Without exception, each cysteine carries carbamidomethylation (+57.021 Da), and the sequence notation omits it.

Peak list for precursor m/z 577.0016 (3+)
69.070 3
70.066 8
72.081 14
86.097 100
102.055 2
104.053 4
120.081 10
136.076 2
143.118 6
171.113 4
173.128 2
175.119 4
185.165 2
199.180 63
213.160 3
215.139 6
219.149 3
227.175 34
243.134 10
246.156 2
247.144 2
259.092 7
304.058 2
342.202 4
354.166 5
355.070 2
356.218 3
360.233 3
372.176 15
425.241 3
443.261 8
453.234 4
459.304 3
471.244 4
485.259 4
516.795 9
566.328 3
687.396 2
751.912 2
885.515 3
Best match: ILEELVFPSEIVGKR
Match probability: 99%
Other candidates: nothing close
Calculated mass: 1727.9822 Da | Matched intensity: 91% | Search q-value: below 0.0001 | Residues the ladder does not order: P8-I11, G13-K14
Matched peaks: 86.097 immonium L/I | 199.180 a2 | 227.175 b2 | 372.176 int LEE | 72.081 immonium V | 120.081 immonium F | 243.134 int LE | 516.795 y9^2+ | 443.261 y8^2+ | 70.066 immonium P | 259.092 int EE | 215.139 int LE-CO | 354.166 int LEE-H2O | 485.259 b4 | 342.202 int ELV | 471.244 int EELV | 175.119 y1 | 885.515 y8 | 566.328 y10^2+ | 219.149 int VF-CO | 360.233 y3 | 213.160 int LV | 459.304 y4 | 356.218 b3 | 751.912 y13^2+ | 687.396 y12^2+ | 247.144 int VF | 185.165 int LV-CO | 102.055 immonium E

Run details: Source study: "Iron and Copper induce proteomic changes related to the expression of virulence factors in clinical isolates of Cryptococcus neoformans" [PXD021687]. Species sampled: Cryptococcus neoformans VNI. Cells were broken by bead beating in lysis buffer and the cytoplasmic extract was cleaned on a concentrator gel. Proteins were reduced, alkylated and digested in-gel with trypsin. Label-free nanoLC-MS/MS was run on an EASY-nLC1000 with a Q Exactive HF. Recorded for this sample: strain: clinical isolate 2807 (VNI); material: cytoplasmic protein extract of yeast cells; medium: minimal medium. Proteolysis: trypsin. What were the spectra measured on? Q Exactive HF.